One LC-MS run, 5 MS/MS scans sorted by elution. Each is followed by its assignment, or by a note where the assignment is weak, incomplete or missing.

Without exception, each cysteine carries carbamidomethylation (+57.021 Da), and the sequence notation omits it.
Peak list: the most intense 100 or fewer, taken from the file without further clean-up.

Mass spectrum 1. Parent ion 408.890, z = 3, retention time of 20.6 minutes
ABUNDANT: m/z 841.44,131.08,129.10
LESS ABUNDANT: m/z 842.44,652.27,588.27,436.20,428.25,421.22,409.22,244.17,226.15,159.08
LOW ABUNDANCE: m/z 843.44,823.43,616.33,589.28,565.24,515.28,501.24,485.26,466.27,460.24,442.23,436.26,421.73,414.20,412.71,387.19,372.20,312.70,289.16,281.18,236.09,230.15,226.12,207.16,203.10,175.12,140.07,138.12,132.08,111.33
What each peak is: no assignments
Putative IDs: no reliable match
Measured neutral mass: 1223.648 Da

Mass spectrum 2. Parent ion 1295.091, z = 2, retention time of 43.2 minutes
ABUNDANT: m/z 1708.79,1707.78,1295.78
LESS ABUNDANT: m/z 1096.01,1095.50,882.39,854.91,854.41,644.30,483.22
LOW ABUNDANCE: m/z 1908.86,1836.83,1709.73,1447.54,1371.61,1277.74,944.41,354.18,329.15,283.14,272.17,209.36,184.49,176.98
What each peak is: no assignments
Putative IDs: not identified
Measured neutral mass: 2588.167 Da

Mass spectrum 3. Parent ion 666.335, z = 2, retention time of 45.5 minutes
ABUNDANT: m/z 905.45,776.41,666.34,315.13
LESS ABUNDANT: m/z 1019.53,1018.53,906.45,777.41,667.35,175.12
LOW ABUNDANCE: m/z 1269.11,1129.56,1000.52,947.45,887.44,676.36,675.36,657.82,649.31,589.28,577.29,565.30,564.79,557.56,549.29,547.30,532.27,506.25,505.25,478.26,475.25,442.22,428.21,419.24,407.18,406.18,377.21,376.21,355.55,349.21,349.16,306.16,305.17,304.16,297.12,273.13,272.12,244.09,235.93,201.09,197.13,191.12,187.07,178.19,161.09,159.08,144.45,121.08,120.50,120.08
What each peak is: no assignments
Putative IDs: no confident match
Measured neutral mass: 1330.655 Da
Part of the spectrum fits: ADQIETQQLMR, 2+, precursor 666.83. Ions: y1 at 175.12 | b2 at 187.07 | b3 at 315.13 | y3 at 419.24 | b4 at 428.21 | y4 at 547.30 | y5 at 675.36 | y6 at 776.41 | y7 at 905.45 | y8 at 1018.53

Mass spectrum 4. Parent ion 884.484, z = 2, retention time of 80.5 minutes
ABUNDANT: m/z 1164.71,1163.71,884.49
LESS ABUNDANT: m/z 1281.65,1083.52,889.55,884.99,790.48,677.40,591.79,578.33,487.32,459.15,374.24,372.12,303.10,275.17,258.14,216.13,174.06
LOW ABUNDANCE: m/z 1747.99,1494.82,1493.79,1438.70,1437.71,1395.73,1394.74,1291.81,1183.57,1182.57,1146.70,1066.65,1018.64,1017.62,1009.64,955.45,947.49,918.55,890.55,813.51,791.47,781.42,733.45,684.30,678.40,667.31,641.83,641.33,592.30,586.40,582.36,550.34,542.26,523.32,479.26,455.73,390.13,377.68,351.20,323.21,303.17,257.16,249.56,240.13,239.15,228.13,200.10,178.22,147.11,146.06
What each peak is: no assignments
Putative IDs: unknown
Measured neutral mass: 1766.953 Da

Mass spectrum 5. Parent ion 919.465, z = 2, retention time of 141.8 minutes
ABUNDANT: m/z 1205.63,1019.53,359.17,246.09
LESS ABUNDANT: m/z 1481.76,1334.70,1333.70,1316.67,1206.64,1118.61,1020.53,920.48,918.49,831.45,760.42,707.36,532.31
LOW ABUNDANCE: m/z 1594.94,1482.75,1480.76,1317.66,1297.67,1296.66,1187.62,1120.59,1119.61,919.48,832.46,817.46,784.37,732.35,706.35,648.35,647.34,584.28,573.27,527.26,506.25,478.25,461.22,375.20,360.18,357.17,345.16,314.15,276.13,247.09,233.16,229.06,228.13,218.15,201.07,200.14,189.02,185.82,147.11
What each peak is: no assignments
Putative IDs: unknown
Measured neutral mass: 1836.915 Da
Part of the spectrum fits: MNLFQSVTSALDNSLAK, 2+, precursor 919.97. Ions: y1 at 147.11 | y2 at 218.15 | b2 at 246.09 | b3 at 359.17 | y5 at 532.31 | y6 at 647.34 | y7 at 760.42 | y8 at 831.45 | y9 at 918.49 | y10 at 1019.53 | y11 at 1118.61 | y12 at 1205.63 | y13 at 1333.70 | y14 at 1480.76

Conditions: The sample was sourced from Homo sapiens. The sample: material: retinal pigment epithelium, organelle-enriched fraction; clinical group: no AMD (Minnesota Grading System stage 1). Protease for the digest: trypsin. Instrument used: Orbitrap Fusion Lumos.